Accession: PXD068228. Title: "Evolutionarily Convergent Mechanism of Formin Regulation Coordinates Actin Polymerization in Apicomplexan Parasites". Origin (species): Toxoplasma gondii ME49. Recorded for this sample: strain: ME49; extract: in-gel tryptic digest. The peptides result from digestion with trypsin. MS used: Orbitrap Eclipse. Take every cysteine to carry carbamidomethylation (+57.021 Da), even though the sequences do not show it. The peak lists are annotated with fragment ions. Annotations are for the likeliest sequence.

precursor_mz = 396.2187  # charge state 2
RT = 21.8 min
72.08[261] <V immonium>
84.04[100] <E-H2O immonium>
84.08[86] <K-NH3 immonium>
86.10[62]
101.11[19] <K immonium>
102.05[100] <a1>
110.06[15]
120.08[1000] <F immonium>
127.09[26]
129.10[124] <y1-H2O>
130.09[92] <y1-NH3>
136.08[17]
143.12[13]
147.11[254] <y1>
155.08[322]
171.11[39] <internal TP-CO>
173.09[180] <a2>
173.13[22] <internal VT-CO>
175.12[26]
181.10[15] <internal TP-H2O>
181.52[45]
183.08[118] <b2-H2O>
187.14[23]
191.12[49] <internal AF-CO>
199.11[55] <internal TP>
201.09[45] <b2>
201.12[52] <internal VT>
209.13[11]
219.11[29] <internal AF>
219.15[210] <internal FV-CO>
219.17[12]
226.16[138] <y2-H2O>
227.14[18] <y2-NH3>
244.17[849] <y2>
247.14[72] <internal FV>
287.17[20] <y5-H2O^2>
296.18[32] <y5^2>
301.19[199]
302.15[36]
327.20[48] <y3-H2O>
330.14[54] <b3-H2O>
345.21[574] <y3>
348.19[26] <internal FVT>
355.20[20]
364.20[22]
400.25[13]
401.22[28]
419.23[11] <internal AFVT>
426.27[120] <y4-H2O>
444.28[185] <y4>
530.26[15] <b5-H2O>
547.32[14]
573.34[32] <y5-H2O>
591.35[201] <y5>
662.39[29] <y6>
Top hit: EAFVTPK
How sure: almost certain, 99%
Modified residues: none; Elemental formula: C37H58N8O11; Calculated mass: 790.4225 Da; Error: +0.4 ppm; Protein match: Nuclear factor NF4 (TGME49_205580, A0A125YNJ5); Observed mass: 790.423 Da; Stretches of unproven order: none